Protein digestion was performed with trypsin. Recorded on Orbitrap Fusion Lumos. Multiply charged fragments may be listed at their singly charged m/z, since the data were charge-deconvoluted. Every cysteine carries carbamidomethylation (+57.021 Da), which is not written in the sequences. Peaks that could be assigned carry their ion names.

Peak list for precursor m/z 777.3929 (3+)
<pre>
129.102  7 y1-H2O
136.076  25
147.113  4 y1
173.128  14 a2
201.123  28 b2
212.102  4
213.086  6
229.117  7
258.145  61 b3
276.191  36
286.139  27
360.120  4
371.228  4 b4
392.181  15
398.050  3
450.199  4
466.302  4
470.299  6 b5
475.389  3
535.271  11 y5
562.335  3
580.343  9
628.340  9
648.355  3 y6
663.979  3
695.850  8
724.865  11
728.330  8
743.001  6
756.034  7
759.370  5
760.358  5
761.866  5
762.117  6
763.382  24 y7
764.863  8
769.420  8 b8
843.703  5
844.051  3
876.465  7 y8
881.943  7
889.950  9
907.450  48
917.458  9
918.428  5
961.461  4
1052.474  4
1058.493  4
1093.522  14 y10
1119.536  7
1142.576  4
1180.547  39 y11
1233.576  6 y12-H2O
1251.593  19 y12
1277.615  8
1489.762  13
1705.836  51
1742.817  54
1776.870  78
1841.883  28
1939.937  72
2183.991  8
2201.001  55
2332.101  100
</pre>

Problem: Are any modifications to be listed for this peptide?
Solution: Yes, modified as follows: deamidation on N19.

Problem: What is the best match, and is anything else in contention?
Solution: TVGIVGNQPNVASGCLDIN(+0.98)SSVK
Assignment confidence: 95%

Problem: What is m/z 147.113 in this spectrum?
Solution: What appears at m/z 147.113 is y1, namely the last residue (K), charge 1+.

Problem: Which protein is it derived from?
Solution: Propionyl-CoA carboxylase beta chain, mitochondrial (Pccb, Q99MN9), residues 353 to 375.

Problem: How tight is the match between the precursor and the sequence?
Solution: The computed m/z is 777.3934; the error is therefore -0.6 ppm.

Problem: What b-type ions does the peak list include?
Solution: b2, b3, b4, b5 and b8.